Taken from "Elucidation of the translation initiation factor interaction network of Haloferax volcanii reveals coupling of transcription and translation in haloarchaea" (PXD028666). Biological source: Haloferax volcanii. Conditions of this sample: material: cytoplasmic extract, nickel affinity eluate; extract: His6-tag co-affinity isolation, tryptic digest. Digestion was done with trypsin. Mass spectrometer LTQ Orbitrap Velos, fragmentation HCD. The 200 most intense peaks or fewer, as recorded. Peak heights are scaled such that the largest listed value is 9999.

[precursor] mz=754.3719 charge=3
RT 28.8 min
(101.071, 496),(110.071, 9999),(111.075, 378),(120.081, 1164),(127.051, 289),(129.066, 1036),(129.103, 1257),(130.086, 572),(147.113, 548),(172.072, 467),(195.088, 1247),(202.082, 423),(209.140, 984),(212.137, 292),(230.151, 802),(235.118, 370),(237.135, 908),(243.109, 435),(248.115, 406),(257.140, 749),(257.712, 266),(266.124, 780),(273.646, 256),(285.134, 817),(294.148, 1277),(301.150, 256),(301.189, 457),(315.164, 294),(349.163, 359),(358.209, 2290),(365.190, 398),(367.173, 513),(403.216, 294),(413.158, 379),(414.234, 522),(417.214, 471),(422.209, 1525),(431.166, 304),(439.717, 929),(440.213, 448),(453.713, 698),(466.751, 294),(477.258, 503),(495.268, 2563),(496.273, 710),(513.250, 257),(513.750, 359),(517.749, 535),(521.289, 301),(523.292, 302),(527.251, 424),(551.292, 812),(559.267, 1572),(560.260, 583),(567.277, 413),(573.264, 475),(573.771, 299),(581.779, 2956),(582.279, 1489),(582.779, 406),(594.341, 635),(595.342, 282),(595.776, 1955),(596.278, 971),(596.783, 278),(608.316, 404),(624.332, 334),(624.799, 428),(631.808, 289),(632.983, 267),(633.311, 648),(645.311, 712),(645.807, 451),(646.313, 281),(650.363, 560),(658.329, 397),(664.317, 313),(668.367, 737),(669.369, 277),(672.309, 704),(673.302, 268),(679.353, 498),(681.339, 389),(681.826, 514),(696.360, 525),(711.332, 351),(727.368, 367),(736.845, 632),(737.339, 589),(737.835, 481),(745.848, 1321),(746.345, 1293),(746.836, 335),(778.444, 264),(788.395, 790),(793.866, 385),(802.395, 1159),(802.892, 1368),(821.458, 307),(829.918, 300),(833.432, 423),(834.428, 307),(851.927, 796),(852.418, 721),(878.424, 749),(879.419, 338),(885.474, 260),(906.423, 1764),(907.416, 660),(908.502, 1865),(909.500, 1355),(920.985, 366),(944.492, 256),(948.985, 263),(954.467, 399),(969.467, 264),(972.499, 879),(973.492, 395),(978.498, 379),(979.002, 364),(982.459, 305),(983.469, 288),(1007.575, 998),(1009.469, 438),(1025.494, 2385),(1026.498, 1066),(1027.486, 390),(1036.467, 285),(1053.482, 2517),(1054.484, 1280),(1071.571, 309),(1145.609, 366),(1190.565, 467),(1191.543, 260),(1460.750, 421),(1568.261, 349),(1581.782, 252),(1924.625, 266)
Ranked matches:
#1 AGNN[+0.9840]GTRPHFHVSNLVHGAM[+15.9949]K (fairly confident, 90%)
Mods: deamidation on N4 and oxidation on M20; Calculated mass: 2260.0920 Da; Mass error: +0.8 ppm; Organism: Haloferax volcanii
Peak annotations: 101.071 (a2); 110.071 (imm. H); 111.075 (imm. H isotope); 120.081 (imm. F); 129.066 (b2); 129.103 (y1-H2O); 130.086 (y1-NH3); 147.113 (y1); 172.072 (internal-GN); 195.088 (internal-HG); 202.082 (internal-SN); 209.140 (internal-HV-CO); 230.151 (y2-CH4SO); 235.118 (internal-PH); 237.135 (internal-HV); 243.109 (b3); 257.140 (internal-HF-CO); 266.124 (internal-HGA); 285.134 (internal-HF); 294.148 (y2); 301.150 (internal-VSN); 301.189 (y3-CH4SO); 358.209 (y4-CH4SO); 365.190 (y3); 414.234 (internal-VSNL); 422.209 (y4); 453.713 (b9++); 495.268 (y5-CH4SO); 496.273 (y5-CH4SO isotope); 527.251 (b10++); 559.267 (y5); 594.341 (y6-CH4SO); 595.342 (y6-CH4SO isotope); 595.776 (b11++); 596.278 (b11++ isotope); 596.783 (b11++ 2nd isotope); 645.311 (b12++); 645.807 (b12++ isotope); 646.313 (b12++ 2nd isotope); 658.329 (y6); 672.309 (b7); 736.845 (b14-H2O++); 745.848 (b14++); 746.345 (b14++ isotope); 793.866 (b15-NH3++); 802.395 (b15++); 802.892 (b15++ isotope); 851.927 (b16++); 878.424 (a9); 885.474 (y8); 906.423 (b9); 908.502 (y9-CH4SO); 909.500 (y9-CH4SO isotope); 972.499 (y9); 1025.494 (a10); 1026.498 (a10 isotope); 1036.467 (b10-NH3); 1053.482 (b10); 1054.484 (b10 isotope); 1071.571 (y10); 1190.565 (b11)